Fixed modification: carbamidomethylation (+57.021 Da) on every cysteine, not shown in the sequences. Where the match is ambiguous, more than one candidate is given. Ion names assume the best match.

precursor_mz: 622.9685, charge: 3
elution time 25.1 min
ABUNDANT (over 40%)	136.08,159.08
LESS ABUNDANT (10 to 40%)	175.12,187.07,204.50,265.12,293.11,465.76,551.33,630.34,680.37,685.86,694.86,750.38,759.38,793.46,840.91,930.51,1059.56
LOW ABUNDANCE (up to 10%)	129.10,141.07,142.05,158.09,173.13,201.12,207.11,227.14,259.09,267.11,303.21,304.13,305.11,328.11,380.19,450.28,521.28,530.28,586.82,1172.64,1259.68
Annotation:
136.08  immonium Y
158.09  y_1-NH3
159.08  a_2
173.13  internal SL-CO
175.12  y_1
187.07  b_2
201.12  internal SL
259.09  internal EE
265.12  internal YE-CO
267.11  internal EH
293.11  internal YE
303.21  y_2
380.19  internal LEH
450.28  y_3
465.76  y_7++
521.28  y_8-H2O++
530.28  y_8++
551.33  y_4
586.82  y_9++
630.34  y_10++
680.37  y_5
685.86  y_11-H2O++
694.86  y_11++
750.38  y_12-H2O++
759.38  y_12++
793.46  y_6
840.91  y_13++
930.51  y_7
1059.56  y_8
1172.64  y_9
1259.68  y_10
Peptide call: N(deam)AYEESLEHLETFKR
Confidence in the match: highly likely
PTMs: deamidation on N1; Molecular formula: C82H123N21O29; Calculated mass: 1865.8796 Da; Share of listed intensity explained: 90%; Bonds covered: 13 of 14; Order not shown by the fragments: N1-A2

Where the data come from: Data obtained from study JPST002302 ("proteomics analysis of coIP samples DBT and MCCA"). Taxonomy: Mus musculus. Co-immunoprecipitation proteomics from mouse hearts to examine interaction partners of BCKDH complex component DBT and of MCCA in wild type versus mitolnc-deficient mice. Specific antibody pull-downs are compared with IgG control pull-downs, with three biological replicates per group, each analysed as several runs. Proteins were subjected to digestion with trypsin. Acquisition details: instrument Q Exactive, fragmentation HCD.